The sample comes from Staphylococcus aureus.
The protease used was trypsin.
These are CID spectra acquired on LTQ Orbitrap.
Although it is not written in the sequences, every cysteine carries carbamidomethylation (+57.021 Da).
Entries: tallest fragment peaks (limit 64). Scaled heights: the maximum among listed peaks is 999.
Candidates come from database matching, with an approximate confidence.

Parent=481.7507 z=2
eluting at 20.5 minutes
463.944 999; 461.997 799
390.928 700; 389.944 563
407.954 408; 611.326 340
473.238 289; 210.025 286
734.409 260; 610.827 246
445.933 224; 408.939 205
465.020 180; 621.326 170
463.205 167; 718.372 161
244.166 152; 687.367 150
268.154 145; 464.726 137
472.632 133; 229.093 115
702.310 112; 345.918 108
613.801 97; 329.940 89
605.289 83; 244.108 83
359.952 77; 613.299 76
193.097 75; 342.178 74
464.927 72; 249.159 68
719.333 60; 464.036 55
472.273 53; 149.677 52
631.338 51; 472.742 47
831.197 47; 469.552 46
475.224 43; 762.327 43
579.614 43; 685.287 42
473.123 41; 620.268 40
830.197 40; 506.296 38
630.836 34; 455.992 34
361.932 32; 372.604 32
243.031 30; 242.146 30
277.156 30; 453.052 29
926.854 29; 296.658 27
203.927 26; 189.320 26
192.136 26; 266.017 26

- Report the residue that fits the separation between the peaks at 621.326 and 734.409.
  Observed 113.083, residue mass 113.084, matched to leucine or isoleucine (L/I).

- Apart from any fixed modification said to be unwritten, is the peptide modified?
  No, none to report.

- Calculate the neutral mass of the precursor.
  The expression (m/z − 1.00728) × 2 evaluates to 961.487 Da.

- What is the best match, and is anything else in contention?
  1. NNLDYVPK	99%

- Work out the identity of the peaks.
  y2	244.17
y4	506.30
y5	621.33
y6	734.41
b2	229.09
b3	342.18
b5	620.27
b6	719.33
b6-17	702.31
precursor-18^2	472.74
precursor-17^2	473.24